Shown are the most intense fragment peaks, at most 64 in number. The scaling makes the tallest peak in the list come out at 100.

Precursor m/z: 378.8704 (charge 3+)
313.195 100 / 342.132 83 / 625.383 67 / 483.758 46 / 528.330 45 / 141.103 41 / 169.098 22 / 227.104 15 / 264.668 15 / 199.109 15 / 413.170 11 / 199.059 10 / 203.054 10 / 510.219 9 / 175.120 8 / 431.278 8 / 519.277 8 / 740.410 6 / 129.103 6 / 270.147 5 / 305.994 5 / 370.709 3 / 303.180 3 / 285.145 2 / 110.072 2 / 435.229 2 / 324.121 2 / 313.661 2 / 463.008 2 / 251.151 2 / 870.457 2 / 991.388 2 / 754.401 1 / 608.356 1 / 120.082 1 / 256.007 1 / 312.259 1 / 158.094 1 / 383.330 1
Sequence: PAPEDPPKQR
Reliability: 99%
Modifications: none | Elemental formula: C49H79N15O16 | Calculated mass: 1133.5829 Da | Mass error: +5.7 ppm | Bond coverage: 9 of 9 | Protein: Tumor necrosis factor alpha-induced protein 3 (TNFAIP3, P21580) | Position in protein: 752-761 | Species: Homo sapiens
Ions assigned:
m/z 175.120: y1+ +R
m/z 303.180: y2+ +Q
m/z 431.278: y3+ +K
m/z 528.330: y4+ +P
m/z 264.668: y4++
m/z 625.383: y5+ +P
m/z 313.195: y5++
m/z 740.410: y6+ +D
m/z 370.709: y6++
m/z 435.229: y7++ +E
m/z 483.758: y8++ +P
m/z 519.277: y9++ +A
m/z 169.098: b2+ +PA
m/z 510.219: b5+ +PED
m/z 158.094: y1-NH3+
m/z 608.356: y5-NH3+
m/z 141.103: a2+
m/z 199.109: internal PE-CO
m/z 227.104: internal PE
m/z 324.121: internal PED-H2O
m/z 342.132: internal PED
m/z 413.170: internal APED

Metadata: Taxonomy: Homo sapiens. The fragments were produced by HCD.